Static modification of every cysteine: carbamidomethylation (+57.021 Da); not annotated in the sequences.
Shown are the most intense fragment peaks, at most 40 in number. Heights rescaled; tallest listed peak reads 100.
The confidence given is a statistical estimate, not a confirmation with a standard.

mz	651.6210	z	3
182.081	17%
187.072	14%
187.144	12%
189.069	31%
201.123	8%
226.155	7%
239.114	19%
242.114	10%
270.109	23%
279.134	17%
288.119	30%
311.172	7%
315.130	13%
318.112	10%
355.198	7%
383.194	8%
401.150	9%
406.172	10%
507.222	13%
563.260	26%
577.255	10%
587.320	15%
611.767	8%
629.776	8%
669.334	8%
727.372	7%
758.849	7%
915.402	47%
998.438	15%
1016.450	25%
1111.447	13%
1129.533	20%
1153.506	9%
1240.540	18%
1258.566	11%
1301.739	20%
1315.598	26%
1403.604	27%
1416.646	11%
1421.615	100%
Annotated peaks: {"y1": 182.081, "b2": 189.069, "internal GET-H2O": 270.109, "internal GET": 288.119, "internal PNV": 311.172, "b3": 318.112, "b4-H2O": 401.150, "y3": 406.172, "y4": 507.222, "internal PNVSRD": 669.334, "y13-H2O^2+": 758.849, "y9": 1111.447, "y12-H2O": 1403.604, "y12": 1421.615}
ID: MGETLPNVSRDMDTHSY (probable, 90%)
Mods: none | Formula: C80H125N23O30S2 | Calculated mass: 1951.8404 Da | Precursor mass error: +0.4 ppm | Explained intensity: 44% | Protein: Probable methylmalonate-semialdehyde/malonate-semialdehyde dehydrogenase [acylating], mitochondrial (alh-8, P52713) | Protein positions: 146-162 | Order not shown by the fragments: M1-G2, T4-L5, P6-V8, S9-D13, H15-S16

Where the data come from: The sample material stems from Caenorhabditis elegans. Sample conditions: strain: syp-4::ha(ie29); gfp::cosa-1(meIs8); genotype: HA-tagged SYP-4, GFP-tagged COSA-1; material: meiotic nuclei from germline; time: young adult (48 hours after L1); medium: peptone-enriched nematode growth medium with E. coli OP50; treatment: bait: anti-HA antibody (SYP-4::HA); extract: anti-HA immunoprecipitation, in-gel digestion. The protease here was chymotrypsin.